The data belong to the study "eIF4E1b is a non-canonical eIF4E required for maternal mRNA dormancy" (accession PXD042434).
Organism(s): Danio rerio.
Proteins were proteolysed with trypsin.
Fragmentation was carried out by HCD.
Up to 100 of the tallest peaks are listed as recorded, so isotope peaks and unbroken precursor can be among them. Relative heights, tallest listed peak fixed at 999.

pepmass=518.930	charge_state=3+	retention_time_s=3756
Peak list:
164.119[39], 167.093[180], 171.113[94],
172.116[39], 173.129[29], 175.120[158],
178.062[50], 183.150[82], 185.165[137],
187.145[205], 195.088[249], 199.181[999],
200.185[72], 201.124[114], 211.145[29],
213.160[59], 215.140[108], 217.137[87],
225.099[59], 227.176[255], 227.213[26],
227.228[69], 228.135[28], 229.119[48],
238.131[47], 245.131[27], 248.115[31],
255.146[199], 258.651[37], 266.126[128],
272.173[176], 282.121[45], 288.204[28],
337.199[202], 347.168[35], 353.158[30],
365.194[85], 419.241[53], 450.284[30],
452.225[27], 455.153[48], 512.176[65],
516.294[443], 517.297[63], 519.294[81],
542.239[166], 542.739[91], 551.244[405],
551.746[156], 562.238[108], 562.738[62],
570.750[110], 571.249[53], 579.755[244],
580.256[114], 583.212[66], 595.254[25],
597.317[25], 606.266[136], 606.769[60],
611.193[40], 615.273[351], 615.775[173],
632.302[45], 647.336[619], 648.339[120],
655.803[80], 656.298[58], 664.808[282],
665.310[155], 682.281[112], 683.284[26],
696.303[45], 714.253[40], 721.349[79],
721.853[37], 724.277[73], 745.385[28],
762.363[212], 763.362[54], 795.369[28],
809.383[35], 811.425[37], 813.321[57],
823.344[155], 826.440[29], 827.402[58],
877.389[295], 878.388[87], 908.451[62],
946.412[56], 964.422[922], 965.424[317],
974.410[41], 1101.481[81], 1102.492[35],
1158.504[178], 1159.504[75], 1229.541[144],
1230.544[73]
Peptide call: IIVAGHSDDMPFPR
Estimated probability: 0.99
Close rivals: nothing close
Theoretical neutral mass: 1553.7660 Da; Bonds covered: 13 of 13; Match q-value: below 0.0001; Precursor neutral mass: 1553.768 Da; Residues the ladder does not order: none
Explained peaks:
ion	m/z
int(GH-CO)	167.09
int(VA)	171.11
y1	175.12
int(IV-CO)	185.17
int(GH)	195.09
a2	199.18
a2 iso1	200.19
int(IV)	213.16
int(HS)	225.10
b2	227.18
int(VAG)	228.14
int(PF)	245.13
y2-NH3	255.15
y4(2+)	258.65
int(AGH)	266.13
y2	272.17
int(GHS)	282.12
int(AGHS)	353.16
int(VAGH)	365.19
y3	419.24
int(HSDD)	455.15
y4	516.29
y4 iso1	517.30
y9-H2O(2+)	542.24
y9-H2O(2+) iso1	542.74
y9(2+)	551.24
y9(2+) iso1	551.75
y10-H2O(2+)	570.75
y10-H2O(2+) iso1	571.25
y10(2+)	579.76
y10(2+) iso1	580.26
y11-H2O(2+)	606.27
y11-H2O(2+) iso1	606.77
y11(2+)	615.27
y11(2+) iso1	615.78
y5	647.34
y5 iso1	648.34
y12-H2O(2+)	655.80
y12(2+)	664.81
y12(2+) iso1	665.31
y13(2+)	721.35
y13(2+) iso1	721.85
y6	762.36
y6 iso1	763.36
y7	877.39
y7 iso1	878.39
b9	908.45
y8-H2O	946.41
y8	964.42
y8 iso1	965.42
y9	1101.48
y9 iso1	1102.49
y10	1158.50
y10 iso1	1159.50
y11	1229.54
y11 iso1	1230.54